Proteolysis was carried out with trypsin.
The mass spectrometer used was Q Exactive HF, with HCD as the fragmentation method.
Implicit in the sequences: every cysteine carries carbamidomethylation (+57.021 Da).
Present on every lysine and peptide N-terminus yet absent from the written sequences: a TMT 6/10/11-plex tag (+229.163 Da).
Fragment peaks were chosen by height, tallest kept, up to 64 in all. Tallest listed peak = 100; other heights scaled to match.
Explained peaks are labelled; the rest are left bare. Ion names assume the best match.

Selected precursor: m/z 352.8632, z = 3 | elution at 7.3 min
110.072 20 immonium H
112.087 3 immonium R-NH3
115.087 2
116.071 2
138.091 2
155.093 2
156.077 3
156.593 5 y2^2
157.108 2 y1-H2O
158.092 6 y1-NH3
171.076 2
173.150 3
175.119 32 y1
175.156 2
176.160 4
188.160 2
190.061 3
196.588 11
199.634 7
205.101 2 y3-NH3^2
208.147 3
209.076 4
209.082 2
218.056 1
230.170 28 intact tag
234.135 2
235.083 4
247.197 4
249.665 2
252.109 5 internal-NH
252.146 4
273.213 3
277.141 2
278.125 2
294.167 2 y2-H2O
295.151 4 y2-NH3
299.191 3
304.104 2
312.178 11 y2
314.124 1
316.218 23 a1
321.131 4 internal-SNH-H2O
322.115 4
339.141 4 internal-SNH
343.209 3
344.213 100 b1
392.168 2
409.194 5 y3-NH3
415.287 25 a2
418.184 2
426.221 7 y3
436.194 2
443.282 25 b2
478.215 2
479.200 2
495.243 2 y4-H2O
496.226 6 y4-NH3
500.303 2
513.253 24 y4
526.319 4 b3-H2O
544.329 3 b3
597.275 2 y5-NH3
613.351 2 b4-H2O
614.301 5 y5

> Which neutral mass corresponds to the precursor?
With 1.00728 as the proton mass, (m/z − 1.00728) × 3 = 1055.568 Da.

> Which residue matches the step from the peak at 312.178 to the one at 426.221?
Delta = 114.043; match: asparagine (N) (residue mass 114.043).

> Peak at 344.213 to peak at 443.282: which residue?
The gap amounts to 99.069; the matching residue is valine (V) at residue mass 99.068.

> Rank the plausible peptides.
NVTSNHR
Confidence: secure
Alternatives: none in contention